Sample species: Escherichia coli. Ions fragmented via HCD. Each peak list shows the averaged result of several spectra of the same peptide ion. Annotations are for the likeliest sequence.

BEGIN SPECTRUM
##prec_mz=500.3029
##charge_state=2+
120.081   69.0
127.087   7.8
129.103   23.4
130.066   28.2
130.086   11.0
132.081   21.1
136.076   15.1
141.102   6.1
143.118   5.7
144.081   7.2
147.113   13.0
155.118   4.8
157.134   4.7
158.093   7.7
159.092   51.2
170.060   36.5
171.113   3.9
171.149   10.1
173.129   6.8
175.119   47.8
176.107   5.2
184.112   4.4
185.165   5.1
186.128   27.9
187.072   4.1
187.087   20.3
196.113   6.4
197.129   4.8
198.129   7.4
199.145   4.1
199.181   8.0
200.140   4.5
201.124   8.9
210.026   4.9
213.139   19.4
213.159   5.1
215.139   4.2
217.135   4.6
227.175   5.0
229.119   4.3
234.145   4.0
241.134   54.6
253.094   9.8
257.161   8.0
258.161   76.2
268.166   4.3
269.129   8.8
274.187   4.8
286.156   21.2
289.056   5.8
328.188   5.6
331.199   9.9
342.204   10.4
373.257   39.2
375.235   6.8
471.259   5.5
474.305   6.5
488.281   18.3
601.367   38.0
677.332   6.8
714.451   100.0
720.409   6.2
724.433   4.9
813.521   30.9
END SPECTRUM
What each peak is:
714.45: y6
258.16: a2
159.09: imm W
175.12: y1
373.26: y3
601.37: y5
813.52: y7
286.16: b2
488.28: y4
342.20: int. ILD
171.15: int. VV-CO
201.12: int. LD-CO
199.18: int. IL-CO
257.16: y2-NH3
158.09: y1-NH3
328.19: int. LDV
471.26: y4-NH3
213.16: int. VI
185.17: int. VI-CO
227.18: int. IL
274.19: y2
229.12: int. LD
199.15: int. VV
Peptide matches:
#1 WVILDVVR, secure
Modified residues: none; Formula: C48H78N12O11; Matched intensity: 50%; Bonds covered: 7 of 7; Organism: Escherichia coli